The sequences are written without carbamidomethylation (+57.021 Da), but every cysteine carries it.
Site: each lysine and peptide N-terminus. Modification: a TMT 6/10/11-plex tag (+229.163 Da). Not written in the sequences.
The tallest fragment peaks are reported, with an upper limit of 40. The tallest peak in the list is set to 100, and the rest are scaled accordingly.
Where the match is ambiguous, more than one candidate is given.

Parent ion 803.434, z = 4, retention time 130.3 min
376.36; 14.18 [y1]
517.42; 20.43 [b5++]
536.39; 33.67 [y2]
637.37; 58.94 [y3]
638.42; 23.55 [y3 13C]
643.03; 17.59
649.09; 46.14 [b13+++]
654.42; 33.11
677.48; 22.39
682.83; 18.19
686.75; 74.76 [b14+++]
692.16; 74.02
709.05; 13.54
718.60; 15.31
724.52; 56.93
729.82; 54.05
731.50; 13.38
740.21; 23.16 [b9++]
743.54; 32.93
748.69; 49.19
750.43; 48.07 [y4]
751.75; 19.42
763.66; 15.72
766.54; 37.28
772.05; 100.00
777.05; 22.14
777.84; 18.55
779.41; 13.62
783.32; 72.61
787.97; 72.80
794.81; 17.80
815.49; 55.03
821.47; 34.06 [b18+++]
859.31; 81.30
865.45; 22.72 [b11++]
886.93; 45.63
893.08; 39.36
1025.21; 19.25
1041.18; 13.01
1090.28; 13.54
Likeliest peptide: TKTEDMVSQLHTNLLGSM[+15.9949]LTCK
Confidence in the match: 0.70
Could also be: TKTEDM[+15.9949]VSQLHTNLLGSMLTCK 0.30
Positional isomers that this scan does not fully resolve.
Protein match: 3-oxoacyl-[acyl-carrier-protein] reductase (CBR4, Q8N4T8)
Taxon: Homo sapiens
Observed mass: 3209.707 Da

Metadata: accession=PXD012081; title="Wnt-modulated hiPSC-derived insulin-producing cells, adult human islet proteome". Derived from Homo sapiens. Proteolytic enzyme: trypsin. Setup: Orbitrap Fusion, CID. Fragments were measured at unit resolution, so match them within 0.5 m/z.